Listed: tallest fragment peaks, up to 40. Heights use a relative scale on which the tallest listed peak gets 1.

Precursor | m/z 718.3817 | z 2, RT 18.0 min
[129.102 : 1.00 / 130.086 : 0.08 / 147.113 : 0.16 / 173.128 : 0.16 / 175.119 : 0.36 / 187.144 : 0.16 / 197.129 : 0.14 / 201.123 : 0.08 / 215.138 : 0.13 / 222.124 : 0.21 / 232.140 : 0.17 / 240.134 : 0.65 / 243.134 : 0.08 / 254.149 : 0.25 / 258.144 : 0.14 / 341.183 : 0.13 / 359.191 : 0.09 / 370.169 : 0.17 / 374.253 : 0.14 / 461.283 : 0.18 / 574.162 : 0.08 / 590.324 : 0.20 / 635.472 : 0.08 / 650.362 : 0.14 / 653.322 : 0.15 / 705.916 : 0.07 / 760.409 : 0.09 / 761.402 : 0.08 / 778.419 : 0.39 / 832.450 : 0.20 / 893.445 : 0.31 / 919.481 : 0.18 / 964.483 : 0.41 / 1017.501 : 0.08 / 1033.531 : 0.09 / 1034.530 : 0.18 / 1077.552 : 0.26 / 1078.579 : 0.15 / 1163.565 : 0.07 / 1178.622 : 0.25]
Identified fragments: 175.12 [y1] | 187.14 [internal TL-28] | 197.13 [internal TL-18] | 215.14 [internal TL] | 240.13 [b2-18] | 258.14 [b2] | 341.18 [b3-18] | 359.19 [b3] | 374.25 [y3] | 650.36 [y5] | 760.41 [y6-18] | 761.40 [y6-17] | 778.42 [y6] | 893.45 [y7] | 964.48 [y8] | 1178.62 [y10]
Plausible peptides:
* EKTLADQFEAKR: 0.99
Molecular formula: C62H102N18O21 | Calculated mass: 1434.7467 Da | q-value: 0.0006 | Precursor neutral mass: 1434.749 Da | Order taken from the database: E1-K2, F8-E9, A10-K11
Probably co-isolated: ASLENSLEETKGR (2+, m/z 717.36): 232.14 [y2] | 461.28 [y4] | 590.32 [y5] | 832.45 [y7] | 919.48 [y8] | 1033.53 [y9]

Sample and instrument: Sample: Arabidopsis thaliana. Protease: trypsin. Fragmentation used: HCD.